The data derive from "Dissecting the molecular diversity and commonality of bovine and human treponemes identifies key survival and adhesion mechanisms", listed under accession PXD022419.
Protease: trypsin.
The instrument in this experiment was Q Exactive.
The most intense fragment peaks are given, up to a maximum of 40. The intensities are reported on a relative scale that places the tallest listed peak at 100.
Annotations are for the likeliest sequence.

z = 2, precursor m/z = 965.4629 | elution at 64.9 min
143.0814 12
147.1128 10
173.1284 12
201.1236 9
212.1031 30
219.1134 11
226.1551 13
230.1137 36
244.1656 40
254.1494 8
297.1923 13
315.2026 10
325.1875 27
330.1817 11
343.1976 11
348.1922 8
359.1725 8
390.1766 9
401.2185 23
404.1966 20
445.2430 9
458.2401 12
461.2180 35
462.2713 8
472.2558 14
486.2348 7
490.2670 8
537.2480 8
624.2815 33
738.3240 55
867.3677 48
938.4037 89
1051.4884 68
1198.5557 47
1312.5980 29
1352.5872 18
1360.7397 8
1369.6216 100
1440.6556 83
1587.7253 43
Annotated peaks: 143.0814 -> b(2); 147.1128 -> y(1); 173.1284 -> int. SL-CO; 201.1236 -> int. SL; 212.1031 -> b(3)-H2O; 219.1134 -> int. FA; 226.1551 -> y(2)-H2O; 230.1137 -> b(3); 244.1656 -> y(2); 315.2026 -> a(4); 325.1875 -> b(4)-H2O; 330.1817 -> int. SLF-H2O; 343.1976 -> b(4); 348.1922 -> int. SLF; 390.1766 -> int. FAGN; 404.1966 -> y(3); 461.2180 -> y(4); 462.2713 -> a(5); 472.2558 -> b(5)-H2O; 490.2670 -> b(5); 624.2815 -> y(5); 738.3240 -> y(6); 867.3677 -> y(7); 938.4037 -> y(8); 1051.4884 -> y(9); 1198.5557 -> y(10); 1312.5980 -> y(11); 1352.5872 -> y(12)-NH3; 1369.6216 -> y(12); 1440.6556 -> y(13); 1587.7253 -> y(14)
Likeliest peptide: AASLFAGNFLAENYGC[Carbamidomethyl]PK [99%]
PTMs: carbamidomethylation on C16
Calculated mass: 1928.9091 Da
Error: +1.1 ppm
Cleavages seen: 16 of 17
Neutral mass: 1928.911 Da